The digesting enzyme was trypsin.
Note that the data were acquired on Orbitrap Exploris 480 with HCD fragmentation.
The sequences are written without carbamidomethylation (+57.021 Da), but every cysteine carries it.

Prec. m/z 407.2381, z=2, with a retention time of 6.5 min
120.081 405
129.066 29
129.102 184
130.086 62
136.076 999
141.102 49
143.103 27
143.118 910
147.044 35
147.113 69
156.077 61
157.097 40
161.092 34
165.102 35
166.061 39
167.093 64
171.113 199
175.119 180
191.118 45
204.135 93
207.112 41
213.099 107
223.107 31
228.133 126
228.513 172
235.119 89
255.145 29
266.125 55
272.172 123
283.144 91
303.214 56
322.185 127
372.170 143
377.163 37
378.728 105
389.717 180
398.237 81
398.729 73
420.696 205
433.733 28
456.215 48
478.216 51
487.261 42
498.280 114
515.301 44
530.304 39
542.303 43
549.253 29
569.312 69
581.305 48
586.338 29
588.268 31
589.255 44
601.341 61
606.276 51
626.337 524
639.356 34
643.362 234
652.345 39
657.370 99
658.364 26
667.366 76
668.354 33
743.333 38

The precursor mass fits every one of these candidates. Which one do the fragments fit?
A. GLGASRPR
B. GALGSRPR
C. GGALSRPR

A. Matches (b and y ions) = 11 for A, 7 for B and 6 for C.

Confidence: 99%
Marked peaks:
* 143.118 = a2
* 626.337 = y6-NH3
* 643.362 = y6
* 171.113 = b2
* 175.119 = y1
* 322.185 = y6++
* 228.133 = b3
* 272.172 = y2
* 498.280 = y4-NH3
* 378.728 = y7++
* 398.237 = parent-H2O++
* 398.729 = parent-NH3++
* 569.312 = y5-NH3
* 515.301 = y4
* 542.303 = b6
* 639.356 = b7
* 586.338 = y5
* 129.066 = int. GA
* 255.145 = y2-NH3